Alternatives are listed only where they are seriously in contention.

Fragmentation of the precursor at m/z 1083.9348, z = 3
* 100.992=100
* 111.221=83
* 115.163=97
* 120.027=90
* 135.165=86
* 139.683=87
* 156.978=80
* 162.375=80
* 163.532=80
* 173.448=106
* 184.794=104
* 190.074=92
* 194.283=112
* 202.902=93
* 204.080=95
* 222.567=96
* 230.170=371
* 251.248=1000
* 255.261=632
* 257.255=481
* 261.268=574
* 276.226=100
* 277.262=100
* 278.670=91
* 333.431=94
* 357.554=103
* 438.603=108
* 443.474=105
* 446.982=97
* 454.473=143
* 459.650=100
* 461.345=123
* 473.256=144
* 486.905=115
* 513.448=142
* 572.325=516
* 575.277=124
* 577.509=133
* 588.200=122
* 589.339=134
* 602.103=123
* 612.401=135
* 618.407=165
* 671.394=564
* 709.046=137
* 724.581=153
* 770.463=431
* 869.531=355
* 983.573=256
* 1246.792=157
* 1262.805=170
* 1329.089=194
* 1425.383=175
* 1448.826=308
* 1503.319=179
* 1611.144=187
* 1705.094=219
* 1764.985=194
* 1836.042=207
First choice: [TMT6plex]-NEVVVVNTPSFADSISDGDVK[TMT6plex]LEK[TMT6plex] (0.90)
PTMs: a TMT 6/10/11-plex tag on the N-terminus, a TMT 6/10/11-plex tag on K21 and a TMT 6/10/11-plex tag on K24
Calculated mass: 3248.7749 Da
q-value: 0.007
Protein match: Dihydrolipoyllysine-residue succinyltransferase component of 2-oxoglutarate dehydrogenase complex, mitochondrial (MGAL_10B054022, A0A8B6D685)
Residues: 81-104
Species: Mytilus galloprovincialis
Precursor neutral mass: 3248.783 Da
Cleavage: one end was not made by the enzyme
Fragment assignments: {"y3": 618.407, "y9": 1448.826, "b2": 473.256, "b3": 572.325, "b4": 671.394, "b5": 770.463, "b6": 869.531, "b7": 983.573, "intact tag": 230.170}

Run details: The sample was obtained from Mytilus galloprovincialis. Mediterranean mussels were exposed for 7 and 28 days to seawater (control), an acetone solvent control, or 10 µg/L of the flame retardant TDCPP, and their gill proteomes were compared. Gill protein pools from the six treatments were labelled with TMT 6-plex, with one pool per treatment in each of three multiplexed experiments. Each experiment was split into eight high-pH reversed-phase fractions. The digesting enzyme was trypsin. Data acquired on LTQ Orbitrap Elite.